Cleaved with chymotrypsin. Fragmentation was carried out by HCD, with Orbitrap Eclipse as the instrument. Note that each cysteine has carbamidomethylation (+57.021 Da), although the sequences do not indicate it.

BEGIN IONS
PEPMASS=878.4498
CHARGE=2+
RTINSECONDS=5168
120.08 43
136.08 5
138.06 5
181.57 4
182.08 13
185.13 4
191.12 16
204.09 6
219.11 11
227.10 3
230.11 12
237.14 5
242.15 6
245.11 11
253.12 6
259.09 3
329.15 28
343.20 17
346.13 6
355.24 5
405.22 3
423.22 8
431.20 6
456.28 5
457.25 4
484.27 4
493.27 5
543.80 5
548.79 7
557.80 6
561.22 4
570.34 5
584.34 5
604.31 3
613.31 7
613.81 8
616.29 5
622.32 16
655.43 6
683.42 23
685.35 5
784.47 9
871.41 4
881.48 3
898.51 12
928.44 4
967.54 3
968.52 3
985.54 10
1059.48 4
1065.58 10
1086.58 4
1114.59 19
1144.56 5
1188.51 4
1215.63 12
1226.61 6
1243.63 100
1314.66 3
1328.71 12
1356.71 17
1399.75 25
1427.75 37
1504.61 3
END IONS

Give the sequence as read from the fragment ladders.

Precursor (2+) at m/z 878.4498: neutral mass 1754.885 Da.

b-ion series, N-terminus onward, starting at 1.007 (a proton):
b(n) 457.25: +456.24 = residues not identified by this step
b(n) 570.34: +113.09 = L/I
b(n) 683.42: +113.08 = L/I
b(n) 784.47: +101.05 = T
b(n) 898.51: +114.04 = N
b(n) 985.54: +87.03 = S
b(n) 1114.59: +129.05 = E
b(n) 1243.63: +129.04 = E
b(n) 1356.71: +113.08 = L/I
b(n) 1427.75: +71.04 = A
From the end of the b ladder to the whole peptide (MH+, less water): 310.13 = tentatively F + Y, order unknown

Reading, N- to C-terminus: <gap 456.24>LLTNSEELA<gap 310.13> (unresolved stretches are given as masses). Mass does not tell L from I, so L stands for either.

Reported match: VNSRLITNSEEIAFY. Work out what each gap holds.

VNSR accounts for the 456.24 gap (calc. 456.244).
FY accounts for the 310.13 gap (calc. 310.132).
Its calculated mass is 1754.884 Da, and the precursor gives 1754.885.

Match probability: 0.99
Matched peaks:
120.08 imm F
136.08 imm Y
182.08 y(1)
185.13 IA internal
191.12 AF-CO internal
219.11 AF internal
259.09 EE internal
329.15 y(2)
346.13 SEE internal
457.25 b(4)
484.27 b(9)-H2O(2+)
493.27 b(9)(2+)
548.79 b(10)-H2O(2+)
557.80 b(10)(2+)
570.34 b(5)
613.31 b(11)-H2O(2+)
613.81 b(11)-NH3(2+)
622.32 b(11)(2+)
655.43 a(6)
683.42 b(6)
784.47 b(7)
881.48 b(8)-NH3
898.51 b(8)
967.54 b(9)-H2O
968.52 b(9)-NH3
985.54 b(9)
1114.59 b(10)
1215.63 a(11)
1226.61 b(11)-NH3
1243.63 b(11)
1328.71 a(12)
1356.71 b(12)
1399.75 a(13)
1427.75 b(13)